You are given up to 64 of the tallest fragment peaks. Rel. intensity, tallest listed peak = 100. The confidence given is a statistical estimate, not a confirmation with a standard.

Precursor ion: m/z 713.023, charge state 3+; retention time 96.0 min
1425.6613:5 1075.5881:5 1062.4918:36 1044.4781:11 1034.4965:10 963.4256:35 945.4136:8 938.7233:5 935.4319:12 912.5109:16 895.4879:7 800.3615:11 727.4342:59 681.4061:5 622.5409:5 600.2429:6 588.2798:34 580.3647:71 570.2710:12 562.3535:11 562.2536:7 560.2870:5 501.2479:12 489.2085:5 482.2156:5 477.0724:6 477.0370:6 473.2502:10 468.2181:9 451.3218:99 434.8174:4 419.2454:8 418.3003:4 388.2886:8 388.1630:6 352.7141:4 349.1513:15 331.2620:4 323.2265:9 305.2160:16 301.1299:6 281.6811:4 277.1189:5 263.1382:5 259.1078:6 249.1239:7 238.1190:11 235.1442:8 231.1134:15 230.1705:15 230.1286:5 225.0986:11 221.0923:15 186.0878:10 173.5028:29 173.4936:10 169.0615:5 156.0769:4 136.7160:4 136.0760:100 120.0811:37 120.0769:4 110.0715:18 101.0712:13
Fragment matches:
- y1, 451.3218
- y2, 580.3647
- y3, 727.4342
- y5, 912.5109
- y6, 1075.5881
- b4, 501.2479
- b5, 588.2798
- b7, 800.3615
- b8, 963.4256
- b8++, 482.2156
- b9, 1062.4918
- y2-H2O, 562.3535
- y2-H2O++, 281.6811
- y4-H2O++, 419.2454
- y5-NH3, 895.4879
- b5-H2O, 570.2710
- b8-H2O, 945.4136
- b9-H2O, 1044.4781
- a4, 473.2502
- a5, 560.2870
- a8, 935.4319
- a9, 1034.4965
- internal-GQ, 186.0878
- internal-YG, 221.0923
- internal-HS, 225.0986
- internal-YV-CO, 235.1442
- internal-FE-CO, 249.1239
- internal-FE-H2O, 259.1078
- internal-YV, 263.1382
- internal-FE, 277.1189
- internal-YH, 301.1299
- internal-YGQ, 349.1513
- internal-YHS, 388.1630
- internal-TYHS, 489.2085
- Q immonium, 101.0712
- H immonium, 110.0715
- F immonium, 120.0811
- Y immonium, 136.0760
- cleaved tag, 305.2160
Possible sequences:
1) VTYHSPDYVYGQFEK(tmtpro) (0.99)
Modified residues: a TMTpro tag on K15
Calculated mass: 2136.0489 Da
Bonds covered: 9 of 14
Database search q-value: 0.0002
Observed mass: 2136.047 Da
Order not shown by the fragments: V1-H4, P6-D7, G11-Q12

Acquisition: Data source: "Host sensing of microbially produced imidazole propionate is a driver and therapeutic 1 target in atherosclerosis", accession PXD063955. Taxon: Mus musculus. Enzymatic digestion was performed using trypsin. The fragmentation method was HCD, and the measurements were made on Orbitrap Fusion.